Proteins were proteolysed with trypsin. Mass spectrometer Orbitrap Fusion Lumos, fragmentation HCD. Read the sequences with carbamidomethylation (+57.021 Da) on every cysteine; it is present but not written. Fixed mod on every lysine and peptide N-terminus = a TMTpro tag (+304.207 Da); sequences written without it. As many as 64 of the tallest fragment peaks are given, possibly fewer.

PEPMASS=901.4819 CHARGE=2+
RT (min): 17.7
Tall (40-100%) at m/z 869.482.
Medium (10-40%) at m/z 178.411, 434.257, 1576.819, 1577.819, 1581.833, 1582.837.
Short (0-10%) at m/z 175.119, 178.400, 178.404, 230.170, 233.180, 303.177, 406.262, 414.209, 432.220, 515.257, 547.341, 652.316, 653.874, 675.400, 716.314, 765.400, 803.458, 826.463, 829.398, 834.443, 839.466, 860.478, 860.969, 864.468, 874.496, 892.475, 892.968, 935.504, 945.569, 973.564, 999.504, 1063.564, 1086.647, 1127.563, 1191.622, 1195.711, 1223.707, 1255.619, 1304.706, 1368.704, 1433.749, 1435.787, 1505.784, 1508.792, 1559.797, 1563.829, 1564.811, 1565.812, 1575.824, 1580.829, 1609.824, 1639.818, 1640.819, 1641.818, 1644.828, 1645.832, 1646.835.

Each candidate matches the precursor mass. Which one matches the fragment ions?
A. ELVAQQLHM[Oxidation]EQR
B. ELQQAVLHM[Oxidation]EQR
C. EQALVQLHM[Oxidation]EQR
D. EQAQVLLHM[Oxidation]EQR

Chosen: B (ELQQAVLHM[Oxidation]EQR). b and y ions matched to peaks: 12 for A, 17 for B, 10 for C and 11 for D.

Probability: 99%
Annotation:
  175.12 y(1) +R
  303.18 y(2) +Q
  432.22 y(3) +E
  716.31 y(5) +HM[Oxidation]
  829.40 y(6) +L
  999.50 y(8) +AV
  1127.56 y(9) +Q
  1255.62 y(10) +Q
  1368.70 y(11) +L
  434.26 b(1) +E
  547.34 b(2) +L
  675.40 b(3) +Q
  803.46 b(4) +Q
  874.50 b(5) +A
  973.56 b(6) +V
  1086.65 b(7) +L
  1223.71 b(8) +H
  414.21 y(3)-H2O
  515.26 y(4)-CH4SO
  652.32 y(5)-CH4SO
  765.40 y(6)-CH4SO
  864.47 y(7)-CH4SO
  935.50 y(8)-CH4SO
  1063.56 y(9)-CH4SO
  1191.62 y(10)-CH4SO
  1304.71 y(11)-CH4SO
  1435.79 b(10)-CH4SO
  1609.82 b(11)-H2O
  406.26 a(1)
  945.57 a(6)
  1195.71 a(8)
  869.48 p-CH4SO²⁺
  892.48 p-H2O²⁺
  892.97 p-NH3²⁺